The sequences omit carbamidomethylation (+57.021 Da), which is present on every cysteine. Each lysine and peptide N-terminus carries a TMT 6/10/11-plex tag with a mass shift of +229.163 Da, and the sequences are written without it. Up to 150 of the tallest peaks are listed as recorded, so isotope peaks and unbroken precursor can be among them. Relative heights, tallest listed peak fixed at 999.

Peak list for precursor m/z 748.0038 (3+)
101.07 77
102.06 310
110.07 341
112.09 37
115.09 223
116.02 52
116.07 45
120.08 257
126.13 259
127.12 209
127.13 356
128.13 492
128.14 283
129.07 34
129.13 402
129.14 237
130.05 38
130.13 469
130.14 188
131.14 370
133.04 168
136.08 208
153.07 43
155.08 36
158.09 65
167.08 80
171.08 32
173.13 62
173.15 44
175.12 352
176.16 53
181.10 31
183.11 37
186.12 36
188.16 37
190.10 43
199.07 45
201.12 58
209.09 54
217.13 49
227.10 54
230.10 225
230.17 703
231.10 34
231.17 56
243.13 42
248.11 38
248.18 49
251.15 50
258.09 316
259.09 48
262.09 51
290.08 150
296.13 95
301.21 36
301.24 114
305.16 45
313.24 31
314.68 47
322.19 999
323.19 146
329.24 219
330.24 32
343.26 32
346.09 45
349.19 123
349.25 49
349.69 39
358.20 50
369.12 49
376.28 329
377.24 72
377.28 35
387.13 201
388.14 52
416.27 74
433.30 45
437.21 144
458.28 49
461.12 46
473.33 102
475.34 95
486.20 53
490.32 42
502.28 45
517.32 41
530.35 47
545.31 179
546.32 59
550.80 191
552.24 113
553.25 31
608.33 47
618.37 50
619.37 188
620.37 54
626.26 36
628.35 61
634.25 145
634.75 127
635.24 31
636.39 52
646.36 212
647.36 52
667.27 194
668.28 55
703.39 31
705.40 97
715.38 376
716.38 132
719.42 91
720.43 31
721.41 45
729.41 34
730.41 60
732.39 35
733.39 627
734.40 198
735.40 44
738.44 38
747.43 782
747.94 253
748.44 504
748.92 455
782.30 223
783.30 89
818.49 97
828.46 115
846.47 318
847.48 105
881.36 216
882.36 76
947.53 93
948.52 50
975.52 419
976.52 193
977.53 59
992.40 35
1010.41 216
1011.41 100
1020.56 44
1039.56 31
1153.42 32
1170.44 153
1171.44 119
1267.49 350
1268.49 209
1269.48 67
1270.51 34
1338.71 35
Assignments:
mz,ion
102.06,imm E
112.09,imm R-NH3
120.08,imm F
126.13,reporter ion
127.12,reporter ion
127.13,reporter ion
128.13,reporter ion
128.14,reporter ion
129.13,reporter ion
129.14,reporter ion
130.13,reporter ion
130.14,reporter ion
131.14,reporter ion
133.04,imm C(cam)
158.09,y1-NH3+
173.13,internal-SL-CO
175.12,y1+
183.11,internal-SL-H2O
201.12,internal-SL
209.09,internal-EP-H2O
227.10,internal-EP
230.10,internal-PC-CO
230.17,intact tag
231.10,internal-ET
231.17,intact tag M+1
243.13,internal-LE
258.09,internal-PC
259.09,internal-PC M+1
262.09,internal-CE-CO
290.08,internal-CE
301.24,a1+
305.16,y2-NH3+
322.19,y2+
323.19,y2+ M+1
329.24,b1+
330.24,b1+ M+1
346.09,internal-DDD
369.12,internal-EPC-H2O
387.13,internal-EPC
388.14,internal-EPC M+1
416.27,b2+
437.21,y3+
461.12,internal-DDDD
486.20,internal-PCEV
517.32,a3+
545.31,b3+
546.32,b3+ M+1
552.24,y4+
553.25,y4+ M+1
628.35,b4-H2O+
634.25,y10++
634.75,y10++ M+1
646.36,b4+
647.36,b4+ M+1
667.27,y5+
668.28,y5+ M+1
705.40,a5+
715.38,b5-H2O+
716.38,b5-H2O+ M+1
733.39,b5+
734.40,b5+ M+1
735.40,b5+ M+2
782.30,y6+
783.30,y6+ M+1
818.49,a6+
828.46,b6-H2O+
846.47,b6+
847.48,b6+ M+1
881.36,y7+
882.36,y7+ M+1
947.53,a7+
975.52,b7+
976.52,b7+ M+1
977.53,b7+ M+2
992.40,y8-H2O+
1010.41,y8+
1011.41,y8+ M+1
1153.42,y9-NH3+
1170.44,y9+
1171.44,y9+ M+1
1267.49,y10+
1268.49,y10+ M+1
1269.48,y10+ M+2
Peptide call: VSETSLEPCEVDDDDFR
Est. probability: 0.99
Next best: none
PTMs: only the fixed ones; Chemical formula: C90[13C]4H145N22[15N]O38S; Monoisotopic mass: 2240.9946 Da; Precursor error: -2.2 ppm; Explained intensity: 70%; Bond coverage: 16 of 16; Residues whose order the peaks leave open: none

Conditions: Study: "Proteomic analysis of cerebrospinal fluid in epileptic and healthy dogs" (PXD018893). This one is from Canis lupus familiaris. Sample conditions: material: cerebrospinal fluid. The protease here was trypsin. Mass spectrometer used: Q Exactive Plus.